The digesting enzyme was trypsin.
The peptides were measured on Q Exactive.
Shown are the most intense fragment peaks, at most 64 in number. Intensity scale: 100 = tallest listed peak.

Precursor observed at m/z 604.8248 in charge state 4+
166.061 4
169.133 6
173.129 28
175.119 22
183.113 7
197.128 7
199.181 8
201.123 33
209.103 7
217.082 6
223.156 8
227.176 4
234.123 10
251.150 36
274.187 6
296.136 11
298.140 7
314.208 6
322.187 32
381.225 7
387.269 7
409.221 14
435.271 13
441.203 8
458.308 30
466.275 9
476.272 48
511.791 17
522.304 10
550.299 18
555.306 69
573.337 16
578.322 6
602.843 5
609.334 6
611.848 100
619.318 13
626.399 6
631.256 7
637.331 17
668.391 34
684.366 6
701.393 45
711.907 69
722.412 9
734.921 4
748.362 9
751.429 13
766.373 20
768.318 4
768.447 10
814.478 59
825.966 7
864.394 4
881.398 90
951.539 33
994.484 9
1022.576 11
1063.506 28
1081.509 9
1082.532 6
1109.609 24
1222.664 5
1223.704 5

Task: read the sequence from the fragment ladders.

For the precursor at m/z 604.8248 in charge state 4+, the neutral mass is 2415.270 Da.

The y series is read from the C-terminus and starts from water plus a proton (19.018):
y1 175.119: +156.101 = R
y2 274.187: +99.068 = V
y3 387.269: +113.082 = L/I
y4 458.308: +71.039 = A
y5 573.337: +115.029 = D
y6 701.393: +128.056 = Q
y7 814.478: +113.085 = L/I
y8 951.539: +137.061 = H
y9 1022.576: +71.037 = A
y10 1109.609: +87.033 = S
End of the y ladder to MH+: 1306.67 = a gap of unknown composition

The b ions, taken from the N-terminus, build up from a proton (1.007):
b2 251.150: +250.143 = possibly H + L/I
b3 322.187: +71.037 = A
b4 435.271: +113.084 = L/I
b5 550.299: +115.028 = D
b6 637.331: +87.032 = S
b7 766.373: +129.042 = E
b8 881.398: +115.025 = D
b9 994.484: +113.086 = L/I
b10 1081.509: +87.025 = S

From b 1081.509, y 1109.609 and the neutral mass: 226.17 = perhaps L/I + L/I

Result: (250.143 Da)ALDSEDLS(226.17 Da)SAHLQDALVR, incomplete where a mass is shown. L stands for leucine or isoleucine, which have the same mass.

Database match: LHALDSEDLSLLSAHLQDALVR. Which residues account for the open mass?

Gap 250.143 -> LH (250.143)
Gap 226.17 -> LL (226.168)
Total: 2415.276 Da calculated, 2415.270 Da from the precursor.

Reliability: high, 99%
Peaks accounted for:
ion	m/z
y1	175.119
y2	274.187
y3	387.269
y4	458.308
y5	573.337
y6	701.393
y7	814.478
y8	951.539
y8++	476.272
y9	1022.576
y9++	511.791
y10	1109.609
y10++	555.306
y11++	611.848
y12++	668.391
y13++	711.907
y14++	768.447
y15++	825.966
b2	251.150
b3	322.187
b4	435.271
b5	550.299
b6	637.331
b7	766.373
b8	881.398
b8++	441.203
b9	994.484
b10	1081.509
y6-NH3	684.366
y11-H2O++	602.843
b6-H2O	619.318
b7-H2O	748.362
b10-H2O	1063.506
a2	223.156
a5	522.304
a6	609.334
LS-CO internal	173.129
LS-H2O internal	183.113
LL-CO internal	199.181
LS internal	201.123
HA internal	209.103
SE internal	217.082
LL internal	227.176
SAH internal	296.136
LSL internal	314.208
LSAH internal	409.221